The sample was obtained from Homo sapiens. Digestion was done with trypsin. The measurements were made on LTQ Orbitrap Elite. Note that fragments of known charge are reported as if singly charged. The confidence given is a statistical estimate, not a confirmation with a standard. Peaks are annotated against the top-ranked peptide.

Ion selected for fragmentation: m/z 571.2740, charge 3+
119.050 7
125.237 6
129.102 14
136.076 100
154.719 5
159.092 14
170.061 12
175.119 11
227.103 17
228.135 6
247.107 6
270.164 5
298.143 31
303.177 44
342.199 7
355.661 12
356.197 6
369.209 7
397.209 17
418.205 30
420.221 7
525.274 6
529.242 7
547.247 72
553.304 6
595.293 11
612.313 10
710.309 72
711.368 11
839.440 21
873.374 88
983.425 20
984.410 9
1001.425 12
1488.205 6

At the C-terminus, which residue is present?
Arginine (R).

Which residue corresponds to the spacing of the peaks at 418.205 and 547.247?
gap=129.042; residue=glutamate (E); residue mass=129.043

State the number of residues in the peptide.
14 residues.

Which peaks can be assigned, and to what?
ion	m/z
immonium Y	136.08
immonium W	159.09
y1	175.12
internal PE	227.10
internal VQ	228.14
b5-NH3^2	298.14
y3	303.18
y6^2	355.66
b6^2	356.20
internal PEAV	397.21
y4	418.21
b7^2	420.22
y5-H2O	529.24
y5	547.25
b5-NH3	595.29
b5	612.31
y6	710.31
b7	839.44
y7	873.37
y8-H2O	983.43
y8-NH3	984.41
y8	1001.43

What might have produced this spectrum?
WKPEAVQYYEDGAR (prob. 99%)

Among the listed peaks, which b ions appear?
b5, b6 and b7.

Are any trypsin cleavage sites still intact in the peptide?
There are none.